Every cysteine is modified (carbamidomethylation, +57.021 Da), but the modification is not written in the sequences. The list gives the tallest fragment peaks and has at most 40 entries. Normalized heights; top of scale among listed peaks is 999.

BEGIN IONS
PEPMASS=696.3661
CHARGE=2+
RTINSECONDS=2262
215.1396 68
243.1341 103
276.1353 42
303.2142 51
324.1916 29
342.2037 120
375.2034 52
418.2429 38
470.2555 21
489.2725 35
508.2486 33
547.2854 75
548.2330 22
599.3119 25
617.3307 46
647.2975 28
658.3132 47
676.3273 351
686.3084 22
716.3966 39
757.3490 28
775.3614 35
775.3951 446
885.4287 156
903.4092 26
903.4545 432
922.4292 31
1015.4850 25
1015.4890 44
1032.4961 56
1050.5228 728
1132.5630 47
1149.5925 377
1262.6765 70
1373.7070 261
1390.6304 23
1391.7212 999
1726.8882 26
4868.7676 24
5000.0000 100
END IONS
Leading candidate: ELVFQVEEDRK (prob. 0.99)
Error: +6.0 ppm; Backbone bonds with an ion: 9 of 10; Neutral mass: 1390.718 Da; Residues the ladder does not order: R10-K11
Ions assigned: a2 (215.1396), b2 (243.1341), int(FQ) (276.1353), y2 (303.2142), b3-H2O (324.1916), b3 (342.2037), int(VFQ) (375.2034), y3 (418.2429), b4 (489.2725), y4 (547.2854), b5 (617.3307), y5-H2O (658.3132), y5 (676.3273), b6 (716.3966), y6 (775.3951), y7 (903.4545), y8 (1050.5228), y9-NH3 (1132.5630), y9 (1149.5925), y10 (1262.6765), p (1391.7212)

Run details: Sample source (organism): Adineta vaga. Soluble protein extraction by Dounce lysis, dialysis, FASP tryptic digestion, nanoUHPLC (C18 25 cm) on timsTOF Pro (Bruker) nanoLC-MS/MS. The sample: material: whole animal soluble protein extract. Proteolysis was carried out with trypsin. Instrument used: timsTOF Pro.